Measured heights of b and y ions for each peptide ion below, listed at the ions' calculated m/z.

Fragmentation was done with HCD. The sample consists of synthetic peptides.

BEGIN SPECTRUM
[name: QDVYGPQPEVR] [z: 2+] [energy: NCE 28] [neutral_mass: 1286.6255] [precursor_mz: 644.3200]
          m/z    norm. int.    assignment
-----------------------------------------
      175.119             7            y1
      244.093            34            b2
      274.187            11            y2
      343.161            41            b3
      363.201            10         y6^2+
      391.711             7         y7^2+
      473.243             8         y8^2+
      500.283            39            y4
      628.341             2            y5
      725.394            51            y6
      782.416           100            y7
      945.479            78            y8
     1044.547            23            y9
END SPECTRUM

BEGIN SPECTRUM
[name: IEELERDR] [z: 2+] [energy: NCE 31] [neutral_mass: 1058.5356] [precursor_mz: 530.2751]
          m/z    norm. int.    assignment
-----------------------------------------
      175.119           100            y1
      243.134            37            b2
      290.146             8            y2
      344.690            28         y5^2+
      372.177            11            b3
      409.212            76         y6^2+
      446.247             4            y3
      473.733            25         y7^2+
      688.374            11            y5
      770.404             2            b6
      817.416             8            y6
      885.431            54            b7
      946.459             3            y7
END SPECTRUM

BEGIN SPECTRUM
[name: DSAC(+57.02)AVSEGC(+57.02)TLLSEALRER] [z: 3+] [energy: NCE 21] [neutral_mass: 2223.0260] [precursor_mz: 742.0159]
          m/z    norm. int.    assignment
-----------------------------------------
      203.066             2            b2
      274.103             5            b3
      434.134            12            b4
      505.171            17            b5
      594.341             1        y10^2+
      604.240            23            b6
      674.356             2        y11^2+
      691.272             6            b7
      702.867            20        y12^2+
      767.388            17        y13^2+
      810.904           100        y14^2+
      820.314             1            b8
      860.438            64        y15^2+
      895.957            63        y16^2+
      975.972            38        y17^2+
     1011.491             9        y18^2+
END SPECTRUM

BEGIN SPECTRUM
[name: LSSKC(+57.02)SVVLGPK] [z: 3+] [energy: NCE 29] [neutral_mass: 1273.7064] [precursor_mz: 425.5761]
          m/z    norm. int.    assignment
-----------------------------------------
      147.113            10            y1
      201.123            11            b2
      244.166            26            y2
      301.187            55            y3
      414.271            50            y4
      494.286            32         y9^2+
      513.340            55            y5
      537.802            43        y10^2+
      581.318           100        y11^2+
      612.408            12            y6
      663.313            12            b6
      699.440            41            y7
      762.381            14            b7
      859.471            91            y8
      861.450             4            b8
      987.566             4            y9
END SPECTRUM

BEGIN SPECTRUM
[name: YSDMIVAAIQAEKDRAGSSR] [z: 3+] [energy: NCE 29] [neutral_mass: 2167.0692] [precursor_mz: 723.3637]
          m/z    norm. int.    assignment
-----------------------------------------
      251.103             7            b2
      366.130            22            b3
      438.736             1         y8^2+
      497.170             9            b4
      538.776             2        y10^2+
      602.805             6        y11^2+
      610.254             6            b5
      633.343             3            y6
      659.347            10        y12^2+
      694.866            21        y13^2+
      709.323             3            b6
      730.384            56        y14^2+
      779.918           100        y15^2+
      836.460            39        y16^2+
      901.981            12        y17^2+
      959.494            26        y18^2+
     1003.010            17        y19^2+
END SPECTRUM

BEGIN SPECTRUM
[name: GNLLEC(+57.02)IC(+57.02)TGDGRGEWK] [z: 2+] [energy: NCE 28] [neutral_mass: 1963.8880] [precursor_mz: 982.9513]
          m/z    norm. int.    assignment
-----------------------------------------
      172.072            50            b2
      285.156           100            b3
      333.192            33            y2
      398.240            27            b4
      519.256             8            y4
      527.282             9            b5
      719.814            15        y12^2+
      732.379            55            y6
      784.335            35        y13^2+
      840.877            36        y14^2+
      897.419            23        y15^2+
      904.427            28            y8
     1005.475            35            y9
     1165.505            94           y10
     1278.590            32           y11
     1438.620            73           y12
     1567.663            46           y13
     1632.710            28           b15
END SPECTRUM

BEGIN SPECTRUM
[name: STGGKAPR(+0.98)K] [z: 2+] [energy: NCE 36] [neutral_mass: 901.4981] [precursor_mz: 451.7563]
          m/z    norm. int.    assignment
-----------------------------------------
      147.113           100            y1
      189.087            59            b2
      303.130             4            b4
      304.198             3            y2
      329.206             2         y6^2+
      357.716             7         y7^2+
      401.251            40            y3
      408.240             3         y8^2+
      431.225            18            b5
      472.288            15            y4
      502.262            60            b6
      599.315             3            b7
      657.404             2            y6
      714.426            23            y7
END SPECTRUM

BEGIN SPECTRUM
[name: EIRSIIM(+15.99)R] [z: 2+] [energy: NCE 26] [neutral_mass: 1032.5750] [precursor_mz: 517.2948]
          m/z    norm. int.    assignment
-----------------------------------------
      175.119            11            y1
      322.154             2            y2
      396.231             2         y6^2+
      399.235             4            b3
      430.239             3         b7^2+
      435.238             3            y3
      452.773           100         y7^2+
      486.267             2            b4
      599.351             2            b5
      635.354             5            y5
      712.435             5            b6
      859.471             5            b7
END SPECTRUM